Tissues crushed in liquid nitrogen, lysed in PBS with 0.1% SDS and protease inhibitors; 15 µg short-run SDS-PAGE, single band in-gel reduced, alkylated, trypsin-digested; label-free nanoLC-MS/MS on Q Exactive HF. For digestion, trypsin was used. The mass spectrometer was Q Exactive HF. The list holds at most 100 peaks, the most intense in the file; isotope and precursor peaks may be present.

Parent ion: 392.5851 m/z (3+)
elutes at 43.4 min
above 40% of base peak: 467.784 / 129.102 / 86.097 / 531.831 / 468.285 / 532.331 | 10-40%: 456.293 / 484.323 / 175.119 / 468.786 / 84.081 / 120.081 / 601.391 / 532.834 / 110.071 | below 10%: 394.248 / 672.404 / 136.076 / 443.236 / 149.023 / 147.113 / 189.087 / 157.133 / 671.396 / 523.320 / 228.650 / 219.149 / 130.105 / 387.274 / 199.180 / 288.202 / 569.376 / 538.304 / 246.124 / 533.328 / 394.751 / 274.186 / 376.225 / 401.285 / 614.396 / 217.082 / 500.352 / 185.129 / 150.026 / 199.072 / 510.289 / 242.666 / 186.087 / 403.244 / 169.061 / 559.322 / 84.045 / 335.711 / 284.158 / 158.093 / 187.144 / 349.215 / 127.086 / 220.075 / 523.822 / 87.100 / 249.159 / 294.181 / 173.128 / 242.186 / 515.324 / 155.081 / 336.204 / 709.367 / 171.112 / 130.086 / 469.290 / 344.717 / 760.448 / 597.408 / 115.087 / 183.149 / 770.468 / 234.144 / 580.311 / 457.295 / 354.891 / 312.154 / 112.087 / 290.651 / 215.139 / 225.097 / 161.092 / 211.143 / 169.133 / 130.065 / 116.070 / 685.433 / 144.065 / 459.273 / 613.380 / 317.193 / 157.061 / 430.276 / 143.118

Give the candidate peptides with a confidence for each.
LKFVRPIFR (99%)

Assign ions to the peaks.
y1 175.119
y5^2 344.717
y6^2 394.248
y7^2 467.784
y8^2 531.831
y8^3 354.891
b2 242.186
y1-NH3 158.093
y5-NH3 671.396
y5-NH3^2 336.204
y6-NH3 770.468
y7-NH3^2 459.273
y8-NH3^2 523.320
internal-PI-CO 183.149
internal-PI 211.143
internal-FVR 403.244
immonium K-NH3 84.081
immonium L/I 86.097
immonium R-NH3 112.087
immonium F 120.081
immonium L/I 13C 87.100
y6^2 13C 394.751
y7^2 13C 468.285
y7^2 13C2 468.786
y7^2 13C3 469.290
y8-NH3^2 13C 523.822
y8^2 13C 532.331
y8^2 13C2 532.834